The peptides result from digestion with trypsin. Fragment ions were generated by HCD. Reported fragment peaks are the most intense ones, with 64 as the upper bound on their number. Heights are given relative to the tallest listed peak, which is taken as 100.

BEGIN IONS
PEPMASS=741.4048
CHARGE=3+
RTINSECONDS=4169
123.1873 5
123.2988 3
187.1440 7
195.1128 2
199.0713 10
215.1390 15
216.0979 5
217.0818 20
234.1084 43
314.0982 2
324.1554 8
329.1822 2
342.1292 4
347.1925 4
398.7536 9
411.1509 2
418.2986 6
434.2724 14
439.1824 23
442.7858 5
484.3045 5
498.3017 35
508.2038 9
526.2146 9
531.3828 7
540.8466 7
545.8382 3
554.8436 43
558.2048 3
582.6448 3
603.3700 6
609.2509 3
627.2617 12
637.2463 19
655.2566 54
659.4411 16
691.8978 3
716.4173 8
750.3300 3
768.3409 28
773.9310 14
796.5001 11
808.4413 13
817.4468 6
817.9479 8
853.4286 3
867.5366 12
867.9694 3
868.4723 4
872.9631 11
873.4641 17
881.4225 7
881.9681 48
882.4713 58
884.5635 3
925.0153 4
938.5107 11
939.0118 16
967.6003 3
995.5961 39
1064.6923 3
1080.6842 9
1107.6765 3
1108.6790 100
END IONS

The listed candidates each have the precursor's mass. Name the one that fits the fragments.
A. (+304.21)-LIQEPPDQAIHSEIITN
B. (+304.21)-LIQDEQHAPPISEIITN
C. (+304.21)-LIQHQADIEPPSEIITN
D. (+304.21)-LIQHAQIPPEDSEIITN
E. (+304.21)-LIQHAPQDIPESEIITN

Answer: D
Looking at matched b and y ions, we get 9 for A, 9 for B, 13 for C, 19 for D and 13 for E.

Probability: 0.99
Labelled peaks: 1108.6790 is b7, 882.4713 is b13++ isotope, 655.2566 is internal-PPEDSE, 881.9681 is b13++, 554.8436 is b7++, 234.1084 is y2, 995.5961 is b6, 498.3017 is b6++, 439.1824 is internal-PPED, 217.0818 is y2-NH3, 873.4641 is b13-H2O++ isotope, 659.4411 is b3, 939.0118 is b14++ isotope, 215.1390 is internal-IT, 434.2724 is b5++, 773.9310 is b11++, 808.4413 is b12-H2O++, 867.5366 is b5, 872.9631 is b13-H2O++, 938.5107 is b14++, 796.5001 is b4, 1080.6842 is a7, 398.7536 is b4++, 526.2146 is internal-PPEDS, 324.1554 is internal-PPE, 817.9479 is b12++ isotope, 716.4173 is b10++, 187.1440 is internal-IT-CO, 531.3828 is b2, 418.2986 is b1, 603.3700 is b8++, 817.4468 is b12++, 216.0979 is y2-H2O, 347.1925 is y3, 342.1292 is internal-PED, 967.6003 is a6, 558.2048 is internal-PEDSE, 545.8382 is b7-H2O++, 195.1128 is internal-PP, 329.1822 is y3-H2O